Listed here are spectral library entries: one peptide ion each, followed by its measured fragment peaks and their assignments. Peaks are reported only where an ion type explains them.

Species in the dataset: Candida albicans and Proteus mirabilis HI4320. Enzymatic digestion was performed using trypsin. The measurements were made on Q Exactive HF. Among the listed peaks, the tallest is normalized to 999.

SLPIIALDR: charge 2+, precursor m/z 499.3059
Mz 797.48 Int 327 (y7+)
Mz 700.44 Int 382 (y6+)
Mz 587.35 Int 909 (y5+)
Mz 474.27 Int 472 (y4+)
Mz 211.14 Int 411 (int. LP)
Mz 183.15 Int 999 (int. LP-CO)
Mz 175.12 Int 658 (y1+)
Mz 173.13 Int 722 (a2+)
Chance of being right: 0.99

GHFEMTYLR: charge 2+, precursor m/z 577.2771
Mz 959.47 Int 405 (y7+)
Mz 812.40 Int 210 (y6+)
Mz 552.32 Int 71 (y4+)
Mz 434.24 Int 47 (y3-NH3+)
Mz 342.16 Int 132 (b3+)
Mz 324.14 Int 79 (b3-H2O+)
Mz 277.12 Int 84 (int. FE)
Mz 271.18 Int 83 (y2-NH3+)
Mz 265.12 Int 43 (int. TY)
Mz 249.12 Int 44 (int. FE-CO)
Mz 195.09 Int 999 (b2+)
Mz 175.12 Int 300 (y1+)
Mz 167.09 Int 491 (a2+)
Mz 158.09 Int 78 (y1-NH3+)
Mz 136.08 Int 185 (Imm-Y)
Mz 120.08 Int 190 (Imm-F)
Chance of being right: 0.99

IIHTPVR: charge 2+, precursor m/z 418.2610
Mz 722.43 Int 109 (y6+)
Mz 609.35 Int 867 (y5+)
Mz 591.33 Int 291 (y5-H2O+)
Mz 472.29 Int 902 (y4+)
Mz 455.26 Int 114 (y4-NH3+)
Mz 371.24 Int 858 (y3+)
Mz 364.23 Int 126 (b3+)
Mz 354.21 Int 267 (y3-NH3+)
Mz 305.18 Int 125 (y5++)
Mz 296.17 Int 318 (y5-H2O++)
Mz 251.15 Int 320 (int. IH)
Mz 239.11 Int 416 (int. HT)
Mz 211.12 Int 91 (int. HT-CO)
Mz 199.18 Int 563 (a2+)
Mz 197.13 Int 140 (int. PV)
Mz 175.12 Int 999 (y1+)
Mz 169.13 Int 139 (int. PV-CO)
Mz 158.09 Int 197 (y1-NH3+)
Chance of being right: 0.99